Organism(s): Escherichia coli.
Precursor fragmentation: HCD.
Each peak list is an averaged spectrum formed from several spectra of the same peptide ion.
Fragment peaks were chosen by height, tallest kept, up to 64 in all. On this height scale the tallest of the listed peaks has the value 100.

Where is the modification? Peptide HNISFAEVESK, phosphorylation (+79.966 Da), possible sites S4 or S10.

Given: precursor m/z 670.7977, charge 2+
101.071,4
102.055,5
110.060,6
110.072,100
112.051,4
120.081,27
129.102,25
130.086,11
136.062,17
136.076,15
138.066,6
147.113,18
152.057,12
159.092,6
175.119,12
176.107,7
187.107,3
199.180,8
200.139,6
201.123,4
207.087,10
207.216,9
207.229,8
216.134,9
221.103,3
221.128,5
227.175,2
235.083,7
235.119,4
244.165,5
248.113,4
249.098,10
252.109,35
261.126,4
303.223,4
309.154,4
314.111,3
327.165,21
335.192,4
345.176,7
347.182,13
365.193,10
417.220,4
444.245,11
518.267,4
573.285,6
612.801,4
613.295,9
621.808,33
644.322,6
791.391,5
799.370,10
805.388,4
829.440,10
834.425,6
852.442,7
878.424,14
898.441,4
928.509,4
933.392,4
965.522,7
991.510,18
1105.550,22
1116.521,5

S10 bears the modification, and the peptide is HNISFAEVES[Phospho]K. The assignment to S10 agrees with y2 at 314.111, b7 at 799.370 and b8 at 898.441, while the assignment to S4 does not.

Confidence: secure
Labelled peaks: y1 (147.113), y2 (314.111), b2 (252.109), b3 (365.193), b7 (799.370), b8 (898.441), y1-H2O (129.102), y1-NH3 (130.086), y2-H3PO4 (216.134), y3-H3PO4 (345.176), y4-H3PO4 (444.245), y5-H3PO4 (573.285), y6-H3PO4 (644.322), y7-H3PO4 (791.391), y8-H3PO4 (878.424), y9-H3PO4 (991.510), y10-H3PO4 (1105.550), b2-NH3 (235.083), b3-H2O (347.182), precursor-H3PO4++ (621.808), internal-IS (201.123), immonium E (102.055), immonium H (110.072), immonium F (120.081)